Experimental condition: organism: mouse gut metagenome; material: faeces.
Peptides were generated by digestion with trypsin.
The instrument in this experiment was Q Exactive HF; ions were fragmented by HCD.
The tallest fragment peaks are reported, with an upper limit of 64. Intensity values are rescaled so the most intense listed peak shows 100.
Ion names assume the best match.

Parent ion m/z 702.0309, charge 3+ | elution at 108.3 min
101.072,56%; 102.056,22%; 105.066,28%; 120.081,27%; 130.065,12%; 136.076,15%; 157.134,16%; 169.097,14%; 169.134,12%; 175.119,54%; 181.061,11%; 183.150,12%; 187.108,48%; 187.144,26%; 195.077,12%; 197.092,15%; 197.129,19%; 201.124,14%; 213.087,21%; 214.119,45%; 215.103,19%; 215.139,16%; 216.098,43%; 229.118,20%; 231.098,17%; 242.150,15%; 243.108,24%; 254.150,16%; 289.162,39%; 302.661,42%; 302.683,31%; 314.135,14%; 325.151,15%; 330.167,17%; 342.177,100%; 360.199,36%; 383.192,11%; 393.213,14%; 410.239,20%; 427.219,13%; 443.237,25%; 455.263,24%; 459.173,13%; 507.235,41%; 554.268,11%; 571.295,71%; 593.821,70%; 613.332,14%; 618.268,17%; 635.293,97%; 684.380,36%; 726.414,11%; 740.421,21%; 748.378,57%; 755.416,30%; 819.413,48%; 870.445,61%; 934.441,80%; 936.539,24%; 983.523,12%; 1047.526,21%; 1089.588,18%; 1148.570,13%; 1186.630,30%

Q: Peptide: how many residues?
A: Its length is 19 residues.

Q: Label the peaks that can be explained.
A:
y1 +R	175.119
y2 +N	289.162
y3 +A	360.199
y4 +M[Oxidation]	507.235
y5 +Q	635.293
y6 +I	748.378
y7 +A	819.413
y8 +D	934.441
y9 +L	1047.526
y10 +T	1148.570
b2 +VN	214.119
b3 +Q	342.177
b4 +I	455.263
b6 +GT	613.332
b7 +L	726.414
y4-CH4SO	443.237
y5-CH4SO	571.295
y5-NH3	618.268
y6-CH4SO	684.380
y7-CH4SO	755.416
y8-CH4SO	870.445
y9-CH4SO	983.523
b2-NH3	197.092
b3-NH3	325.151
int TLD	330.167
immonium Q	101.072
immonium E	102.056

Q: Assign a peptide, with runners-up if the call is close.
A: VNQIGTLTETLDAIQM[Oxidation]ANR, 0.99

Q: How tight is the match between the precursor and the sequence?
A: The calculated m/z equals 702.0283; accordingly, the error equals +3.7 ppm.

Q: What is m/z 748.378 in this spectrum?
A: m/z 748.378: y6, the last 6 residues (IQMANR), charge 1+.

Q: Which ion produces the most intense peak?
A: Ion: b3. m/z: 342.177. Corresponds to the first 3 residues (VNQ), charge 1+.

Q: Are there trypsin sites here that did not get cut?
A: None were missed.